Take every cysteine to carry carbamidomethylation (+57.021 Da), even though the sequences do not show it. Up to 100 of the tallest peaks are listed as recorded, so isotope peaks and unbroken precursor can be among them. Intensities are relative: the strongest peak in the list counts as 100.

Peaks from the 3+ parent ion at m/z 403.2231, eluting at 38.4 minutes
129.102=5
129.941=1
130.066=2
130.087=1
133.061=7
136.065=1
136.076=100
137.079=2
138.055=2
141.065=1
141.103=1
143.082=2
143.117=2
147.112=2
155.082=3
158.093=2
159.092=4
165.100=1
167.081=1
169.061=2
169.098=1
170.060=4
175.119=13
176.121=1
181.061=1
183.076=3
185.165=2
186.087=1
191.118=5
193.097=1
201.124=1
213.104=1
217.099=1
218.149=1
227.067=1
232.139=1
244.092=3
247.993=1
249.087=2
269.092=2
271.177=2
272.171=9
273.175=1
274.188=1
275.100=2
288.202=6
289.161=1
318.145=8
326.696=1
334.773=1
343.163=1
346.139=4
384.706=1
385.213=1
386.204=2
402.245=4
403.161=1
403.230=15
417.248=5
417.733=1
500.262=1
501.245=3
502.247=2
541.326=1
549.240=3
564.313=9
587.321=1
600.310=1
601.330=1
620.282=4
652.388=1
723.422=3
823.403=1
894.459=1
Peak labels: 175.119 (y1 +R), 288.202 (y2 +L), 652.388 (y5 +HIN), 326.696 (y5(2+)), 723.422 (y6 +A), 143.082 (b2 +AA), 158.093 (y1-NH3), 271.177 (y2-NH3), 385.213 (y3-NH3), 417.733 (y7-NH3(2+)), 176.121 (y1 iso1)
Candidate: AAVDQAHINLR (very likely)
Modified residues: none
Intensity explained: 12%
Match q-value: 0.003
Protein match: Multidrug efflux system (acrA, Q1LGD5)
Position in protein: 147-157
Organism: Cupriavidus metallidurans
Precursor neutral mass: 1206.647 Da

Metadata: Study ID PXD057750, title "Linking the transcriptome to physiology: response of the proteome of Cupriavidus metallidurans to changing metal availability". Sample from Cupriavidus metallidurans CH34. The sample: medium: Tris-buffered mineral salt medium with sodium gluconate. Enzyme used for proteolysis: trypsin. Acquired on Orbitrap Exploris 480 with HCD.